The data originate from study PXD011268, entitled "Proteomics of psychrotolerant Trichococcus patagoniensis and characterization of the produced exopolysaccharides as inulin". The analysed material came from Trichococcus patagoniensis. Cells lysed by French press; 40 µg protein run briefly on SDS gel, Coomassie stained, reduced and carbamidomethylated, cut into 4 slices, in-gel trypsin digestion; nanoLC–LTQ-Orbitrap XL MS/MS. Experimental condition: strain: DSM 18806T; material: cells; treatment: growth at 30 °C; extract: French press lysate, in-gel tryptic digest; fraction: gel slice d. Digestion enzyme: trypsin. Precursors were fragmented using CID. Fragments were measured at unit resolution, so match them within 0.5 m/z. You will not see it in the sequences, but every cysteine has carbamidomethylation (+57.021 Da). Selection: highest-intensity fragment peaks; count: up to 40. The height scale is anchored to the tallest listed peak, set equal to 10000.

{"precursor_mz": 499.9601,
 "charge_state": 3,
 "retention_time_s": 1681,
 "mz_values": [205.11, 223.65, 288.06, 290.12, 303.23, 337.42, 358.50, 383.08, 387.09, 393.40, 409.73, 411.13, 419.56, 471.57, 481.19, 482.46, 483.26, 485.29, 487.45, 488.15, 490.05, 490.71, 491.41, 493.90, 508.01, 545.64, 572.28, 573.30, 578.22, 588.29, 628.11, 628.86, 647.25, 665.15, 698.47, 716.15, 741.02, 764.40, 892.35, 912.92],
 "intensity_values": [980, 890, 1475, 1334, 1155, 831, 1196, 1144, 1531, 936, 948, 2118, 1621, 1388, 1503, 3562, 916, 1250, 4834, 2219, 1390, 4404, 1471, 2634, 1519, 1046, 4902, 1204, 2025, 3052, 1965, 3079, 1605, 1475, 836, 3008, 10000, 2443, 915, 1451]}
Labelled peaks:
  588.29 y5
  716.15 y7 +GA
  572.28 y12^2+
  628.86 y13^2+ +I
  628.11 b13^2+
  764.40 b8-H2O
  487.45 y10^2+ or y4
Shortlist:
* QLIGLASVGATDKPK 90%
PTMs: none
Chemical formula: C66H116N18O21
Monoisotopic mass: 1496.8562 Da
Precursor error: +1.5 ppm
Matched intensity: 28%
Organism: Trichococcus patagoniensis
Neutral mass: 1496.858 Da
Residues whose order the peaks leave open: Q1-L2, G4-V8, G9-A10, T11-K13, P14-K15